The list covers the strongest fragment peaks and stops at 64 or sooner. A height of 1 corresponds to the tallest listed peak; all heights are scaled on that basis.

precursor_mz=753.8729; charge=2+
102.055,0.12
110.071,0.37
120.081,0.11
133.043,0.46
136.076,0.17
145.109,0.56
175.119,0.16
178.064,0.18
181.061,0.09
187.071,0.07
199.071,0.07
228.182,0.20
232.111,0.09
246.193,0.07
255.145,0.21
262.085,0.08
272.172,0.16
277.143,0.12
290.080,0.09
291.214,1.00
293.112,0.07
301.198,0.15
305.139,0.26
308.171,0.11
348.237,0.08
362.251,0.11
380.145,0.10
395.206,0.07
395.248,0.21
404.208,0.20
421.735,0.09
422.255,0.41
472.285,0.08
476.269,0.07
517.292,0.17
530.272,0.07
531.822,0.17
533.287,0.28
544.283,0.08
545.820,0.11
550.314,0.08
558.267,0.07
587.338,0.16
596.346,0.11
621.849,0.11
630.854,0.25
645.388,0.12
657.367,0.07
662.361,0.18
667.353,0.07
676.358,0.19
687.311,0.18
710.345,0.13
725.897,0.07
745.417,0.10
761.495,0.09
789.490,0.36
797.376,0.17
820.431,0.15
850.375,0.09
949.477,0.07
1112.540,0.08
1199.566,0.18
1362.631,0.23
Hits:
  [iTRAQ4plex]-YSYEYLGNTPR | confident
Modified residues: an iTRAQ 4-plex tag on the N-terminus
Calculated monoisotopic mass: 1505.7272 Da
Mass error: +2.7 ppm
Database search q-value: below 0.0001
Peak annotations: 175.119 [y(1) +R], 272.172 [y(2) +P], 544.283 [y(5) +GNT], 657.367 [y(6) +L], 820.431 [y(7) +Y], 949.477 [y(8) +E], 1112.540 [y(9) +Y], 1199.566 [y(10) +S], 308.171 [b(1) +[iTRAQ4plex]-Y], 395.206 [b(2) +S], 558.267 [b(3) +Y], 687.311 [b(4) +E], 850.375 [b(5) +Y], 255.145 [y(2)-NH3], 530.272 [a(3)], 102.055 [imm(E)], 136.076 [imm(Y)], 145.109 [tag ion]

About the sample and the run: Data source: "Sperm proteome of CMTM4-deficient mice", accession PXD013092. The biological source of the sample is Mus musculus. The sample: material: sperm; itraq mix: Cmtm4 knockout and wild type. Proteolysis was carried out with trypsin. Instrument = Q Exactive.